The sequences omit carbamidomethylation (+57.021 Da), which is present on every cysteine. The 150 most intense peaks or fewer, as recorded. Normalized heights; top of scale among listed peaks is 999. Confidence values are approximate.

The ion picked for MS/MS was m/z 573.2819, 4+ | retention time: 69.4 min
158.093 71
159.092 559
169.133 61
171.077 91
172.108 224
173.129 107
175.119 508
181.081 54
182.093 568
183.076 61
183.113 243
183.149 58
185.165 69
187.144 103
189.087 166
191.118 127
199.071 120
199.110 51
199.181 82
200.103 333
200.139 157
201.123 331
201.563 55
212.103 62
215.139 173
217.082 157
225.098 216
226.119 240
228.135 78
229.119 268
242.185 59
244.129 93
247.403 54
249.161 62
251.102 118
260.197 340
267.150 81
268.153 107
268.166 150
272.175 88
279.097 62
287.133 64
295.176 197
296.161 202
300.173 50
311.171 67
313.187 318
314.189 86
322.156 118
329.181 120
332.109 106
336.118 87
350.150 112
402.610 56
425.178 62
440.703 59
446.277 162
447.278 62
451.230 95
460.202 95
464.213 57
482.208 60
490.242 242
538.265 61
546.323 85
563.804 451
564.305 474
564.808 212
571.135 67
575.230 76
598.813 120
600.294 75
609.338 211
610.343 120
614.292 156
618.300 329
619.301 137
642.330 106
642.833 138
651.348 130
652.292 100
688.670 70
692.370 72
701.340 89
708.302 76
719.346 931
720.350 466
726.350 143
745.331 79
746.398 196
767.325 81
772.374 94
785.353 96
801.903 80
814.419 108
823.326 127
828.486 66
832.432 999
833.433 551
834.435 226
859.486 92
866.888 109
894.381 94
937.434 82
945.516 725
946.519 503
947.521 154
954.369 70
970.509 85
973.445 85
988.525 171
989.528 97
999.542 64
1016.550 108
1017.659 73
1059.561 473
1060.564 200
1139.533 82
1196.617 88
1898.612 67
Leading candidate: IDTDKDGYVSHAELHYWIK (very strong)
Modifications: none; Precursor error: -3.5 ppm; Intensity explained: 24%; Measured neutral mass: 2289.098 Da
Fragment ions: 159.092 [imm. W], 1059.561 [y8], 260.197 [y2], 201.123 [a2], 229.119 [b2], 609.338 [y4], 1060.564 [y8 M+1], 746.398 [y5], 988.525 [y7], 446.277 [y3], 726.350 [y18(3+)], 642.833 [y10(2+) M+1], 610.343 [y4 M+1], 598.813 [y9(2+)], 332.109 [internal-DTD], 642.330 [y10(2+)], 989.528 [y7 M+1], 460.202 [internal-DTDK], 451.230 [internal-HAEL], 859.486 [y6], 1196.617 [y9], 336.118 [internal-DGY], 970.509 [y7-H2O], 801.903 [y13(2+)], 745.331 [b7], 600.294 [internal-LHYW], 447.278 [y3 M+1], 425.178 [internal-SHAE], 242.185 [y2-H2O], 464.213 [internal-KDGY]

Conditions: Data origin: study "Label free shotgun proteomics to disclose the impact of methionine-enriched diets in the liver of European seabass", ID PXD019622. Sample: Dicentrarchus labrax. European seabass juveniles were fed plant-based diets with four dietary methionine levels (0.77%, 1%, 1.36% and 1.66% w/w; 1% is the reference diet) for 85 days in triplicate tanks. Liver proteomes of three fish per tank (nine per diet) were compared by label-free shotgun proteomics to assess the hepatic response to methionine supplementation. Sample details: material: liver; time: 85 days of feeding. Proteolysis was carried out with trypsin. Recorded on Q Exactive.